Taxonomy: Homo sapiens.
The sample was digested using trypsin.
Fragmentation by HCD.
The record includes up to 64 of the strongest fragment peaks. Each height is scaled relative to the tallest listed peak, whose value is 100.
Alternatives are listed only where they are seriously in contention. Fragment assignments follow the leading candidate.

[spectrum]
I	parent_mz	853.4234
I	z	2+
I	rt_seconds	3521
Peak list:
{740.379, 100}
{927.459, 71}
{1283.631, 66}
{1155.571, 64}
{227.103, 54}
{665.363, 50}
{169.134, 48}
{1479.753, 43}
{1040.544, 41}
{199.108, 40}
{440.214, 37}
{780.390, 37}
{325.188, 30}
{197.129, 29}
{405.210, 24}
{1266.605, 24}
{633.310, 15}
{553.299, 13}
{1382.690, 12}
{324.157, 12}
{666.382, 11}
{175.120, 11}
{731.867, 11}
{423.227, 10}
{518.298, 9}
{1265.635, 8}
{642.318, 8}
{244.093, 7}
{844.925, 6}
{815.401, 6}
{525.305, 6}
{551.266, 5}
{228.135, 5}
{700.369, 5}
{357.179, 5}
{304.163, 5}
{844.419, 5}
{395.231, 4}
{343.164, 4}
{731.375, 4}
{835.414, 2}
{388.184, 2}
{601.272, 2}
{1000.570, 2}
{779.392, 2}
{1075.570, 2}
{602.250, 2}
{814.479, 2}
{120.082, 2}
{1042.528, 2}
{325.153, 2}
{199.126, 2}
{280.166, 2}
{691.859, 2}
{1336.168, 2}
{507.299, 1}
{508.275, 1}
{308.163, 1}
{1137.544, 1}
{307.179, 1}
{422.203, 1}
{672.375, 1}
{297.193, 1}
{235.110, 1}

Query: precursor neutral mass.
Evaluating 2 × (m/z − 1.00728) gives 1704.832 Da.

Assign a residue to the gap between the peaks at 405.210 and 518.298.
Here the gap is 113.088, a match for leucine or isoleucine (L/I) with its residue mass of 113.084.

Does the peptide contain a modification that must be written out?
None to report.

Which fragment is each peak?
y12++ 740.379
y7 927.459
y10 1283.631
y9 1155.571
b2 227.103
y5 665.363
internal-PV-CO 169.134
y12 1479.753
y8 1040.544
a2 199.108
internal-PVQD 440.214
y6 780.390
internal-PVQ 325.188
internal-PV 197.129
y3 405.210
y10-NH3 1266.605
y10-H2O++ 633.310
internal-PVQDL 553.299
y11 1382.690
b3 324.157
y1 175.120
y12-NH3++ 731.867
b4 423.227
y4 518.298
y10++ 642.318
internal-QD 244.093
precursor-H2O++ isotope 844.925
internal-VQ 228.135
internal-PVQDLF 700.369
internal-QDL 357.179
y2 304.163
precursor-H2O++ 844.419
a4 395.231
internal-VQD 343.164
y12-H2O++ 731.375
y3-NH3 388.184
b7 779.392
Imm-F 120.082
y11++ 691.859

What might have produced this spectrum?
* PEPVQDLFDFITER: 90%

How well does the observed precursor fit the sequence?
Computed m/z 853.4252, giving -2.1 ppm error.

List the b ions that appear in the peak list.
b2, b3, b4 and b7.

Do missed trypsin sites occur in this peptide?
Count: 0.